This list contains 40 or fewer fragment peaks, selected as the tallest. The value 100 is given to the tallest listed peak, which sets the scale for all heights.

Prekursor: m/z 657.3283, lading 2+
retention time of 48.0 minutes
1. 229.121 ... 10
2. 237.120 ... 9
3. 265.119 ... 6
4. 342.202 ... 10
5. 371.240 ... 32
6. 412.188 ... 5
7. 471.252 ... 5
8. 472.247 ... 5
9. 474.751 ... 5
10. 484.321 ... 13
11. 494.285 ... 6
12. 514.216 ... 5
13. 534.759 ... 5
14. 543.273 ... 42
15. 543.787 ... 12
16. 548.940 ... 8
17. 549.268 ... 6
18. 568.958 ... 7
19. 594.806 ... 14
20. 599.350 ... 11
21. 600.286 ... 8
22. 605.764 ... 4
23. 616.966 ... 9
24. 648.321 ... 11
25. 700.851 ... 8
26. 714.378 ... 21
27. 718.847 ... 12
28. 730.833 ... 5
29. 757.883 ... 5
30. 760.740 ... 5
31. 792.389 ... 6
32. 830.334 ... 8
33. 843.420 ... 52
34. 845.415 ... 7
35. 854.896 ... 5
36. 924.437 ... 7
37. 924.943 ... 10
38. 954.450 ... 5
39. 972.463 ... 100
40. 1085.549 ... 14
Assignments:
mz,ion
229.12,b2+
342.20,b3+
371.24,y3+
484.32,y4+
534.76,y9-NH3++
543.27,y9++
599.35,y5+
600.29,b5+
648.32,p-H2O++
714.38,y6+
830.33,b7+
843.42,y7+
954.45,y8-H2O+
972.46,y8+
1085.55,y9+
Suggested sequence: DLIEEDDIPVR
Probability: 99%
Intensity explained: 66%
Bond coverage: 7 of 10
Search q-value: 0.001
Termini: one end was not made by the enzyme
Residues the ladder does not order: D1-L2, P9-R11

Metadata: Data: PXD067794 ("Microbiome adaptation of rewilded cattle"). Source organism: Bos taurus. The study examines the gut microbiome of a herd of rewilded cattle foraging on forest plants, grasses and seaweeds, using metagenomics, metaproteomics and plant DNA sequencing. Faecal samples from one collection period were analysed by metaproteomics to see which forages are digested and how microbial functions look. Sample conditions: material: feces; setting: rewilded free-ranging herd, forest and coastal foraging; extract: microbial cell protein, in-gel tryptic digest. The proteins were cleaved with trypsin. The spectra were recorded on timsTOF Pro.